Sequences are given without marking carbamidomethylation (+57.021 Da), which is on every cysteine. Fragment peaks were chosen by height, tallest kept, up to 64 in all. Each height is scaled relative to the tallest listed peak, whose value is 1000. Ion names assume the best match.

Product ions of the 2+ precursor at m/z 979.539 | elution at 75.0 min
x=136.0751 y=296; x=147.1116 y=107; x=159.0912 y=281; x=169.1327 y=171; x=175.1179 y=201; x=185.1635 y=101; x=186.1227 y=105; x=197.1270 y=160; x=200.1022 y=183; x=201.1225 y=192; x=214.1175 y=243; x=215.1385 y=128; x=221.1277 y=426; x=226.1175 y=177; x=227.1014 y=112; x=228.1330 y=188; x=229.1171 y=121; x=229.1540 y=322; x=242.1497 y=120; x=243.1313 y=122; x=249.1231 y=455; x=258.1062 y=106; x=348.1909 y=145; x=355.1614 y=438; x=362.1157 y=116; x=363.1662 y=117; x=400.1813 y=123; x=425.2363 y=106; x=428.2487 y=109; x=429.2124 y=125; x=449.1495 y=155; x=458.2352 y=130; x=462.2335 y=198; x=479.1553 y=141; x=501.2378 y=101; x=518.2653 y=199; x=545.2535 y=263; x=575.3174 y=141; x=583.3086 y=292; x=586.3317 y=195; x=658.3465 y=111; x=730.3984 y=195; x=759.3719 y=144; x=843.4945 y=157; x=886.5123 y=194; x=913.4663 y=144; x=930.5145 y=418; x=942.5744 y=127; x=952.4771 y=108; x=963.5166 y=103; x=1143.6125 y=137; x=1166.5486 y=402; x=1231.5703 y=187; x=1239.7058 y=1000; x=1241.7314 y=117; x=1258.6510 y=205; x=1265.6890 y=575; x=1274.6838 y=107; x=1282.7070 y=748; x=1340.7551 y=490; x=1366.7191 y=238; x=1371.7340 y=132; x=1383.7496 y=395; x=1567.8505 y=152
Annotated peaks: y1 +R at 175.1179 | y4 +GK(carb)D at 518.2653 | y8 at 886.5123 | y12 at 1282.7070 | y13 +T at 1383.7496 | b2 +TF at 249.1231 | b3 +V at 348.1909 | b4 +N at 462.2335 | b5 +I at 575.3174 | y4-NH3 at 501.2378 | y12-NH3 at 1265.6890 | y13-NH3 at 1366.7191 | b6-H2O at 658.3465 | a2 at 221.1277 | internal-VNIT at 428.2487
Best match: TFVNITPAEVGVLVGK(carb)DR (low, 40%)
Neutral mass: 1957.063 Da

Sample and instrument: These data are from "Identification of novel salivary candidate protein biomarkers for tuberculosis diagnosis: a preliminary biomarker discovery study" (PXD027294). Sampled organism(s): Homo sapiens. Digested with trypsin. Mass spectrometer Q Exactive, fragmentation HCD.